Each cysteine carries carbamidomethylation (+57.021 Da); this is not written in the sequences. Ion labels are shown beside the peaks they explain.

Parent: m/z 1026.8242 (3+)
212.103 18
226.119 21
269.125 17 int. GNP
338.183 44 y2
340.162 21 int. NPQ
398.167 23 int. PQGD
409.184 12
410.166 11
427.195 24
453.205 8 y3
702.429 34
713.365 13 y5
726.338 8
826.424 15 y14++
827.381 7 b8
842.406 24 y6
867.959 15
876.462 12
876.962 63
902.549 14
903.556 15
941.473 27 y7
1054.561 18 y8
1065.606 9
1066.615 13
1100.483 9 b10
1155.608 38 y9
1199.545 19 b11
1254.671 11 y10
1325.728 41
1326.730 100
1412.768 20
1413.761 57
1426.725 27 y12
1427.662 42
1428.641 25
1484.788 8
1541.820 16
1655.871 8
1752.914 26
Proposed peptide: AAIFDDGHSWVGGNPQGDVTLVEFIDYR (0.90)
Modifications: none | Error: -0.4 ppm | Explained intensity: 34% | Bonds covered: 13 of 27 | Observed mass: 3077.451 Da | Order not fixed by the main ion series: A1-H8, S9-W10, G12-N14, P15-Q16, G17-D18, F24-I25, Y27-R28
Likely interfering peptide: DALPNGASPYYSLPAFLVR [z=2] - 702.429 y6, 726.338 b8, 902.549 y8, 1065.606 y9, 1325.728 y11, 1412.768 y12

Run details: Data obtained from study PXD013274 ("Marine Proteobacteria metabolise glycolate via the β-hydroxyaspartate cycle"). The sample analysed here came from Paracoccus denitrificans PD1222. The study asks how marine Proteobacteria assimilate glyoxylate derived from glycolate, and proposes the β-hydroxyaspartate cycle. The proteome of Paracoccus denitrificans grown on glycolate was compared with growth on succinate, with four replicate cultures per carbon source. Sample conditions: strain: PD1222; material: cells; time: mid-exponential phase; extract: SDS lysate, tryptic peptides (SP3). Protease used: trypsin. The mass spectrometer used for acquisition was Q Exactive.